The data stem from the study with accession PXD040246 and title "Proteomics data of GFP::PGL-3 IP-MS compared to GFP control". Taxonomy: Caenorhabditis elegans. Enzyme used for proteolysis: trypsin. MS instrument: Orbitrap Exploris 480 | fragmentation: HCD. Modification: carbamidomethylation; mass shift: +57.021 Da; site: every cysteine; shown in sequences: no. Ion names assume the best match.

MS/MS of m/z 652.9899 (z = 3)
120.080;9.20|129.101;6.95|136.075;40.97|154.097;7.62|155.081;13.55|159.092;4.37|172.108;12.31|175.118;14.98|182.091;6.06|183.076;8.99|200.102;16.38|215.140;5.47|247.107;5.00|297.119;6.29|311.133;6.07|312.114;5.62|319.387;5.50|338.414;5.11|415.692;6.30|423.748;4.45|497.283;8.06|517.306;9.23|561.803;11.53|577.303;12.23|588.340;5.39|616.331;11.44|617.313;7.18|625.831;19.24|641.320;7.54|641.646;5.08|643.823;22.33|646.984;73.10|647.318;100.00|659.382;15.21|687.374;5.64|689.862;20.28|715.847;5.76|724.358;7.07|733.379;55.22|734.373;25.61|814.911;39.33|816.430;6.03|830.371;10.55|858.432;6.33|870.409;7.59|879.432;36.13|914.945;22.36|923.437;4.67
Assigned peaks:
imm(F) 120.080
imm(Y) 136.075
internal PG 155.081
a2+ 172.108
y1+ 175.118
b2-H2O+ 182.091
b2-NH3+ 183.076
b2+ 200.102
b3-H2O+ 311.133
b3-NH3+ 312.114
y7++ 423.748
y8++ 497.283
y9++ 561.803
y5+ 577.303
y10-NH3++ 617.313
y10++ 625.831
precursor-H2O+++ 646.984
precursor-NH3+++ 647.318
y11++ 689.862
y12++ 733.379
y13++ 814.911
y14++ 879.432
y15++ 914.945
Possible identities:
1) QAEYSQQEFLRPGFTR: 99%
PTMs: none
Backbone bonds with an ion: 11 of 15
Species: Caenorhabditis elegans
Order not shown by the fragments: L10-R11, P12-T15